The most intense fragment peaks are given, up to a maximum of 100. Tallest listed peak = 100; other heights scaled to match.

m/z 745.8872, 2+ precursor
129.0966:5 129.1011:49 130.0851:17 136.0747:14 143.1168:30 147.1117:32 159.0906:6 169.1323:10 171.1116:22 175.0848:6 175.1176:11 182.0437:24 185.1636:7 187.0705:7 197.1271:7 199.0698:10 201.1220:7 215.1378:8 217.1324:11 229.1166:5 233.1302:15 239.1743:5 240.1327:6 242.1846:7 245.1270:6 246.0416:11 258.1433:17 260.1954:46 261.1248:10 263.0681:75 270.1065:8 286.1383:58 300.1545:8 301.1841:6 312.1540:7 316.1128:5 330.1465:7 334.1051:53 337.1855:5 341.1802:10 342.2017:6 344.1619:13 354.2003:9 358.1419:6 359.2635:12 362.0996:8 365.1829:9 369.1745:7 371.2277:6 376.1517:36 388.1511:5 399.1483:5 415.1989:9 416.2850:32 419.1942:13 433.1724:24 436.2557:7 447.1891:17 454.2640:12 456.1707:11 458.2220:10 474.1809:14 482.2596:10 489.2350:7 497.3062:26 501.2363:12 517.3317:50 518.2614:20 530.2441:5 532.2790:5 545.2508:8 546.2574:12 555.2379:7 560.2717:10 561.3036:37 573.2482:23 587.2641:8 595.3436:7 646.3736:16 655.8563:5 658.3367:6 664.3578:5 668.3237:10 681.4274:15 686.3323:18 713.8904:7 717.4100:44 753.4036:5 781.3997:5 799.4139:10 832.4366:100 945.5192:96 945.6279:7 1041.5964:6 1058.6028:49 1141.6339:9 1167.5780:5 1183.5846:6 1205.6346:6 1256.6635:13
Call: VADM[Oxidation]LLDAETGVIK
Chance of being right: 0.99
PTMs: oxidation on M4 | Theoretical neutral mass: 1489.7698 Da | Precursor mass error: -6.7 ppm | Backbone bonds with an ion: 12 of 13 | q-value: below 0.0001 | From protein: Acetate kinase (ackA, A5FE24) | Neutral mass: 1489.760 Da
Assignments: {"832.4366": "y8", "945.5192": "y9", "263.0681": "int. DM[Oxidation]", "286.1383": "b3", "334.1051": "int. ADM[Oxidation]", "517.3317": "y5", "129.1011": "y1-H2O", "1058.6028": "y10", "260.1954": "y2", "717.4100": "y7", "376.1517": "int. DM[Oxidation]L", "147.1117": "y1", "416.2850": "y4", "143.1168": "a2", "433.1724": "b4", "171.1116": "b2", "518.2614": "a5", "447.1891": "int. ADM[Oxidation]L", "130.0851": "y1-NH3", "258.1433": "a3", "646.3736": "y6", "233.1302": "int. M[Oxidation]L-CO", "1256.6635": "y12-CH4SO", "359.2635": "y3", "546.2574": "b5", "261.1248": "int. M[Oxidation]L", "482.2596": "b5-CH4SO", "1141.6339": "y11-CH4SO", "300.1545": "int. LDA", "369.1745": "b4-CH4SO", "489.2350": "int. DM[Oxidation]LL", "595.3436": "b6-CH4SO", "201.1220": "int. LD-CO", "713.8904": "precursor-CH4SO++", "242.1846": "y2-H2O", "187.0705": "int. AD", "342.2017": "int. LLD", "1205.6346": "y11", "371.2277": "int. TGVI", "316.1128": "int. DAE", "1167.5780": "b12-CH4SO", "229.1166": "int. LD", "781.3997": "b8-CH4SO"}

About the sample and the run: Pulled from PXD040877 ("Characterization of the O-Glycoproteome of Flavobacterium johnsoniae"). The biological source of the sample is Flavobacterium johnsoniae UW101. Sample details: strain: UW101; material: soluble fraction; extract: SDS-PAGE gel bands, trypsin digest. Protein digestion was performed with trypsin. The instrument was Orbitrap Fusion Lumos.